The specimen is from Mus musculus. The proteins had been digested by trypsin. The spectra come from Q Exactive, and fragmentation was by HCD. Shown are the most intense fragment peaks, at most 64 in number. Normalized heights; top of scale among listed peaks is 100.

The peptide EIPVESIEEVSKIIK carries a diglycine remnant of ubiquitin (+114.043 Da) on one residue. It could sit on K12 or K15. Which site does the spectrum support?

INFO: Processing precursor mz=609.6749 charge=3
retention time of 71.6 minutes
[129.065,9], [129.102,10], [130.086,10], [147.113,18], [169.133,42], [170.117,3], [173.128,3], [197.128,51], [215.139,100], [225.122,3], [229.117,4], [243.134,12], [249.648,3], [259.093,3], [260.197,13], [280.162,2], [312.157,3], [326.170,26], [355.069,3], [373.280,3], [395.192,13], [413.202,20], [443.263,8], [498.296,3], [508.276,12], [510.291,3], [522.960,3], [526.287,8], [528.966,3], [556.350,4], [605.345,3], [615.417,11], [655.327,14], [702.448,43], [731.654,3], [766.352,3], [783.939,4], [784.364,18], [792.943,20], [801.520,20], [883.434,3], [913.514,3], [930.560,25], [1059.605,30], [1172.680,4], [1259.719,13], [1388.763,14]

The residue carrying it is K12: EIPVESIEEVSK[+114.0429]IIK. Supporting ion data: y1+ at 147.113, y2+ at 260.197 and y3+ at 373.280. Fit: K12, not K15.

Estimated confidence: almost certain, 99%
Interpreted peaks: 129.10: y1-H2O+; 130.09: y1-NH3+; 147.11: y1+; 169.13: int PV-CO; 197.13: int PV; 215.14: a2+; 225.12: b2-H2O+; 229.12: int VE; 243.13: b2+; 259.09: int EE; 260.20: y2+; 326.17: int PVE; 373.28: y3+; 413.20: int PVES; 443.26: int SK[+114.0429]I; 526.29: int PVESI; 528.97: y13+++; 615.42: y4+; 655.33: b6+; 702.45: y5+; 783.94: y13-H2O++; 792.94: y13++; 801.52: y6+; 930.56: y7+; 1059.61: y8+; 1172.68: y9+; 1259.72: y10+; 1388.76: y11+